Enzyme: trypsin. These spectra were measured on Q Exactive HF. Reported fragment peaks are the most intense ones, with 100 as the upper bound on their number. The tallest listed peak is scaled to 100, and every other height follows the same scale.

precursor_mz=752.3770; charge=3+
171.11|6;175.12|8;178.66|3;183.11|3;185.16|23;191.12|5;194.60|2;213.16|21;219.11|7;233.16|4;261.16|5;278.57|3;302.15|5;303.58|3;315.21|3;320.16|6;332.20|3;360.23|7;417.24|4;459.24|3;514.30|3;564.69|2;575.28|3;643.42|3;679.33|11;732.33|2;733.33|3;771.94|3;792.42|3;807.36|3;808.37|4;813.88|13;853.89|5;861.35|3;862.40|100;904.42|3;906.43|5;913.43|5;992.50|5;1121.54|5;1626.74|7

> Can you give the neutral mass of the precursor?
(m/z − 1.00728) × 3 = 2254.109 Da.

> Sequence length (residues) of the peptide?
A total of 20 residues.

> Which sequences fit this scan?
* VLFATPPGSTYEEALGYFHR, 0.99

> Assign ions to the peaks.
- y15++, 862.40
- a2, 185.16
- b2, 213.16
- y14++, 813.88
- y5, 679.33
- y1, 175.12
- b3, 360.23
- y14, 1626.74
- int(FA), 219.11
- int(FAT), 320.16
- int(LG), 171.11
- y15-NH3++, 853.89
- y9, 1121.54
- int(LF), 261.16
- int(FA-CO), 191.12
- y8, 992.50
- int(FAT-H2O), 302.15
- int(LF-CO), 233.16
- b5-H2O, 514.30
- int(LFA), 332.20
- y3, 459.24
- y6, 792.42
- y16-NH3++, 904.42

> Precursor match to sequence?
The mass error is +1.5 ppm, as the calculated m/z is 752.3759.

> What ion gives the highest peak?
The ion at m/z 862.40 is y15++, corresponding to the last 15 residues (PPGSTYEEALGYFHR), charge 2+.